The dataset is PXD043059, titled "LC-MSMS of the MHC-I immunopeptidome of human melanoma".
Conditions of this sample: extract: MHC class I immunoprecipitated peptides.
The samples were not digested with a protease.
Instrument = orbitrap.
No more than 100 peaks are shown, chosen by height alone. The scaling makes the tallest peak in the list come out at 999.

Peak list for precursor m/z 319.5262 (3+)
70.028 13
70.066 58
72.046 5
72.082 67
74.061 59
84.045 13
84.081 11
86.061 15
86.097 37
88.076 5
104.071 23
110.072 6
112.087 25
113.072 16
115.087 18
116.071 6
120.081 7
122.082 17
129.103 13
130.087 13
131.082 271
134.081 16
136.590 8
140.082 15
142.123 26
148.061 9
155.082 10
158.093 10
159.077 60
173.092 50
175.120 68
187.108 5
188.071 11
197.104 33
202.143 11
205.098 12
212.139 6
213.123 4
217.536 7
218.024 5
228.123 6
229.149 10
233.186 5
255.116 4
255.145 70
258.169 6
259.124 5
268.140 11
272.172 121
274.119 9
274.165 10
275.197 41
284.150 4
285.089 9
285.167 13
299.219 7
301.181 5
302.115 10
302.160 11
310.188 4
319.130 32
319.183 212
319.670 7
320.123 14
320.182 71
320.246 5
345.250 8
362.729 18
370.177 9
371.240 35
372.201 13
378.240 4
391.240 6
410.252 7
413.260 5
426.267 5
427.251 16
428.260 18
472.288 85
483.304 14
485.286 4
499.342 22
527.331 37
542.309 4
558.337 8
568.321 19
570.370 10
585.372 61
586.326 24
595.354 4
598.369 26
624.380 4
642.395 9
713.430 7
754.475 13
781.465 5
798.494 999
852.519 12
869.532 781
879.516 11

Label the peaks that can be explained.
ion	m/z
y1 +R	175.120
y2 +P	272.172
y2++	136.590
y3 +V	371.240
y4 +T	472.288
y5 +I	585.372
y7 +GR	798.494
y8 +A	869.532
b2 +SA	159.077
b4 +GR	372.201
b5 +I	485.286
b6 +T	586.326
y1-NH3	158.093
y2-NH3	255.145
y6-NH3++	362.729
y7-NH3	781.465
y7-NH3++	391.240
y8-H2O++	426.267
b6-H2O	568.321
a2	131.082
a6	558.337
internal AGR	285.167
internal GRIT	428.260
imm(P)	70.066
imm(V)	72.082
imm(T)	74.061
imm(L/I)	86.097
imm(R-NH3)	112.087

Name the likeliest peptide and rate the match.
SAGRITVPR (0.99)